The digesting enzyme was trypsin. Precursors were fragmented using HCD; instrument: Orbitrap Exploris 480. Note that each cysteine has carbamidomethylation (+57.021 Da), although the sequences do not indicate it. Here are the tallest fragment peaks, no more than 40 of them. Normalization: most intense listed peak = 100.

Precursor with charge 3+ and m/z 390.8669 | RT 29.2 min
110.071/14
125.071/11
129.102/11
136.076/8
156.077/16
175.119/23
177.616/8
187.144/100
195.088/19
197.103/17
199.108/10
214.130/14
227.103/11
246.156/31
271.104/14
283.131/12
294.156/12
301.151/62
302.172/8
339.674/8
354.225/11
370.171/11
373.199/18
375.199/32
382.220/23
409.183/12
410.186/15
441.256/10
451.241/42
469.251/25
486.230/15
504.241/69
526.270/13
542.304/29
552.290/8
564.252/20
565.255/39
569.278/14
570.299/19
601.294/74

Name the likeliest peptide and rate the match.
1. GRPASTPEEAR	0.99

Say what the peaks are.
175.119 is y1 +R; 246.156 is y2 +A; 375.199 is y3 +E; 504.241 is y4 +E; 601.294 is y5 +P; 301.151 is y5 2+; 214.130 is b2 +GR; 382.220 is b4 +PA; 469.251 is b5 +S; 570.299 is b6 +T; 486.230 is y4-H2O; 197.103 is b2-NH3; 294.156 is b3-NH3; 451.241 is b5-H2O; 552.290 is b6-H2O; 354.225 is a4; 441.256 is a5; 542.304 is a6; 199.108 is TP internal; 227.103 is PE internal

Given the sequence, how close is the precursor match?
The m/z should be 390.8669 in theory, so the error is 0.0 ppm.